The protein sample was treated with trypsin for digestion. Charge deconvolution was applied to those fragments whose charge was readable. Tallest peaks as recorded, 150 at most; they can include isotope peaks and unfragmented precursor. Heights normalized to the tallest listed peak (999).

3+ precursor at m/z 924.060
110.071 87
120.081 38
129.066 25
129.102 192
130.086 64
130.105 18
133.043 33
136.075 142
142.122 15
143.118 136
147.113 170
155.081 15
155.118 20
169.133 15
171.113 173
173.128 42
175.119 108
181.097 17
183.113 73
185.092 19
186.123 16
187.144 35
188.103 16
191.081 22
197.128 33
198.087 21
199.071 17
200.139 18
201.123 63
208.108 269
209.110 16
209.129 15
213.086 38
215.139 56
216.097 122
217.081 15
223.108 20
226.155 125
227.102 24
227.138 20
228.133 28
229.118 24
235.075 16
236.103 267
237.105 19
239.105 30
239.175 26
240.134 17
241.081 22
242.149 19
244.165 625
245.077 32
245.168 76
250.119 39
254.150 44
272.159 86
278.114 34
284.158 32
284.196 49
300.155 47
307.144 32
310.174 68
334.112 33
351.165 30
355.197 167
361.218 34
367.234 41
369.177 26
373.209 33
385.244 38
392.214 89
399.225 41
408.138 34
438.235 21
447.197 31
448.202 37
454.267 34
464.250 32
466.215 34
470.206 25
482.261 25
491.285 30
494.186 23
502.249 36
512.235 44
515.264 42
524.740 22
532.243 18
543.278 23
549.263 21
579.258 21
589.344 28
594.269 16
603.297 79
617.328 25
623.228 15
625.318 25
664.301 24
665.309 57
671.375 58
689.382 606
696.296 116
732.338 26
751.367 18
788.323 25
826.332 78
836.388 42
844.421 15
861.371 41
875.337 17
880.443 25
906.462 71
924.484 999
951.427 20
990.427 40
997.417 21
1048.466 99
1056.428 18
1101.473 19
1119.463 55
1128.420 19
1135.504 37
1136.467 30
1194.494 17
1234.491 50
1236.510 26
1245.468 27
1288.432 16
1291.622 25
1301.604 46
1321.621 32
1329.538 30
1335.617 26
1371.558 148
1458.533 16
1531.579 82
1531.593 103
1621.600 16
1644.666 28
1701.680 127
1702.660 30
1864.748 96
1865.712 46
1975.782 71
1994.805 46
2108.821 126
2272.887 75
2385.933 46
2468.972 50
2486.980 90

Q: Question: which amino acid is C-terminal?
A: The residue is lysine (K).

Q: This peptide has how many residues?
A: 23 amino acid residues.

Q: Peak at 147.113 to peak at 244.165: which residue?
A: The peaks are 97.052 apart, matching proline (P) with residue mass 97.053.

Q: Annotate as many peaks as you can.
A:
y2 244.17
y1-18 129.10
b2 171.11
y1 147.11
y3-18 355.20
y11 1371.56
imm(Y) 136.08
a2 143.12
y14 1701.68
y17 2108.82
y2-18 226.16
int(TN) 216.10
y15 1864.75
y20 2486.98
imm(H) 110.07
int(GIT) 272.16
y12 1531.58
y5 603.30
y2 iso1 245.17
y16-18 1975.78
y1-17 130.09
int(IT) 215.14
y9 1119.46
y10 1234.49
y20-18 2468.97
b3 284.20
y19 2385.93
int(GIT-18) 254.15
b4-18 367.23
y7 861.37
y8 990.43
int(NY-28) 250.12
b4 385.24
y4 502.25
int(IT-28) 187.14
int(NY) 278.11
int(YDE) 408.14
imm(C(cam)) 133.04
int(IT-18) 197.13
y3 373.21
int(DE) 245.08
y13 1644.67
y6 732.34
b5-17 482.26
int(EP) 227.10
int(TNYD) 494.19
int(TN-18) 198.09
y2-17 227.14
y1-18 iso1 130.11
int(TN-28) 188.10
int(DE-28) 217.08

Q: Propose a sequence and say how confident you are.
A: IGITNYDEYGLC(cam)HDEEEETEEPK, very high